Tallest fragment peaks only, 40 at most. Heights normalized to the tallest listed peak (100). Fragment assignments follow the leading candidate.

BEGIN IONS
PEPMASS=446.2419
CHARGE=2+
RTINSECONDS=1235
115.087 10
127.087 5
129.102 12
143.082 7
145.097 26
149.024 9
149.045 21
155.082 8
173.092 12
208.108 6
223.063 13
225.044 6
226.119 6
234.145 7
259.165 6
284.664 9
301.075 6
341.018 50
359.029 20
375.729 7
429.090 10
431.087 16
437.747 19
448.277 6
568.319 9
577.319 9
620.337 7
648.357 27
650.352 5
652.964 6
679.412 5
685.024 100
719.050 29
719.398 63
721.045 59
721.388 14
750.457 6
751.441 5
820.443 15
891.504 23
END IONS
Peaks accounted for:
129.102: y1-H2O
145.097: a2
155.082: b2-H2O
173.092: b2
226.119: b3-H2O
234.145: y2
448.277: y4
577.319: y5
648.357: y6
719.398: y7
820.443: y8
Proposed sequence: ATAAETLSK (99%)
Cleavages seen: 6 of 8 | Measured neutral mass: 890.469 Da | Order taken from the database: T6-L7, S8-K9

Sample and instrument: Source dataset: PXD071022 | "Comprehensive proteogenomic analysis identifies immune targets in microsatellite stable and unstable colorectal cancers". Species: Homo sapiens. Recorded for this sample: material: primary tumor tissue (colon); clinical group: gastrointestinal stromal tumor; extract: HLA class I peptides (W6/32 immunoprecipitation). Keep in mind that nobody digested this sample with a protease before measuring it. The measurements were made on Orbitrap Ascend.